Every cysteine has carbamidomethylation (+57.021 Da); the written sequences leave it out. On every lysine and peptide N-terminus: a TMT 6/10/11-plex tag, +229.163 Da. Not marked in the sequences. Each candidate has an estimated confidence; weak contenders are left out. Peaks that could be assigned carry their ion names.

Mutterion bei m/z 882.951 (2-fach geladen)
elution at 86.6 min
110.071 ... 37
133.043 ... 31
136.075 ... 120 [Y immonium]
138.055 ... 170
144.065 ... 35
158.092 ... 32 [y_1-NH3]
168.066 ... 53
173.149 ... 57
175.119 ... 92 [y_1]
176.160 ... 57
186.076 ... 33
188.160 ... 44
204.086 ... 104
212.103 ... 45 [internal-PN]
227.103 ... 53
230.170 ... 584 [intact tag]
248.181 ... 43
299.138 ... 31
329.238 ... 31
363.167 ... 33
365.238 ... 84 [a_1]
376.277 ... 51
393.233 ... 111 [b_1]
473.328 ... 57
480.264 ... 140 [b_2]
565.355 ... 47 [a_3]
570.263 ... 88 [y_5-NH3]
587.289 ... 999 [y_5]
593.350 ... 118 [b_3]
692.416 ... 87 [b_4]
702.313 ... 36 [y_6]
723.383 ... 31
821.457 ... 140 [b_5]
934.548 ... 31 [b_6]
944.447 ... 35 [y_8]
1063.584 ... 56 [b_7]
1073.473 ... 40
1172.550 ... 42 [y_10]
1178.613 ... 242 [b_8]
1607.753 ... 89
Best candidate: YSIVELEDPNSNR, 99%
Molecular formula: C73[13C]4H122N19[15N]O27
Monoisotopic mass: 1763.8893 Da
Matched intensity: 74%
Bond coverage: 9 of 12
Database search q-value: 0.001
Protein: Alpha-2-macroglobulin like 1 (A2ML1, F6YA47)
Residues: 156-168
Organism: Equus caballus
Precursor neutral mass: 1763.887 Da
Residues whose order the peaks leave open: P9-N12

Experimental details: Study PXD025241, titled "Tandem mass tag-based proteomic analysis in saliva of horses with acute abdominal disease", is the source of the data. The biological source of the sample is Equus caballus. Experimental condition: material: saliva; mixed conditions: acute abdominal disease and healthy horses with pooled internal standard. The proteins had been digested by trypsin. Instrument of acquisition: Q Exactive Plus.